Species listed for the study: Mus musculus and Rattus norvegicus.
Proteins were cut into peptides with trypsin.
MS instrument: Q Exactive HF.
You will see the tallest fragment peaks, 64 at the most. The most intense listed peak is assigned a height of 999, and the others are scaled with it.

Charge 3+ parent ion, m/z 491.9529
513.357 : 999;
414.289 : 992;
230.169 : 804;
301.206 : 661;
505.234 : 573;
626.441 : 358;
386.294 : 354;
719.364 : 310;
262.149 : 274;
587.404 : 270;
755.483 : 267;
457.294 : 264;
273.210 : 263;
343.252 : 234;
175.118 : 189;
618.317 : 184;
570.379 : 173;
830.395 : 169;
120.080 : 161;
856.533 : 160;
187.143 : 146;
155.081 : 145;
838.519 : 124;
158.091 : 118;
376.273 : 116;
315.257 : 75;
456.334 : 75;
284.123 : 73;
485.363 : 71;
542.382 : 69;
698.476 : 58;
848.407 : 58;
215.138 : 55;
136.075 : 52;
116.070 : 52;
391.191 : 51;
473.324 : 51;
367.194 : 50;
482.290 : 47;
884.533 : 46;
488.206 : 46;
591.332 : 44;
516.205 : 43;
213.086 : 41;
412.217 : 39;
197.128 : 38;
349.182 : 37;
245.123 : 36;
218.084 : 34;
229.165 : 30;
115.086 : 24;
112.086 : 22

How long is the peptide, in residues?
11 residues.

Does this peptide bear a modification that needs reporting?
Yes, a TMT 6/10/11-plex tag on the N-terminus.

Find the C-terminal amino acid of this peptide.
Arginine (R)

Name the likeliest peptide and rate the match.
#1 [+229.1629]-ALVLETLNESR	0.99

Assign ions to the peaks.
112.09: imm R-NH3; 158.09: y1-NH3; 175.12: y1; 187.14: internal TL-CO; 197.13: internal TL-H2O; 215.14: internal TL; 230.17: cleaved tag; 245.12: y2-NH3; 262.15: y2; 273.21: a1; 301.21: b1; 386.29: a2; 391.19: y3; 414.29: b2; 485.36: a3; 488.21: y4-NH3; 505.23: y4; 513.36: b3; 618.32: y5; 626.44: b4; 719.36: y6; 755.48: b5; 830.40: y7-H2O; 838.52: b6-H2O; 848.41: y7; 856.53: b6

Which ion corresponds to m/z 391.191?
For m/z 391.191, the assignment is y3: the last 3 residues (ESR), charge 1+.

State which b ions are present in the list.
b1, b2, b3, b4, b5 and b6.

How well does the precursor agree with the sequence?
Error -2.2 ppm vs. calculated m/z 491.9540.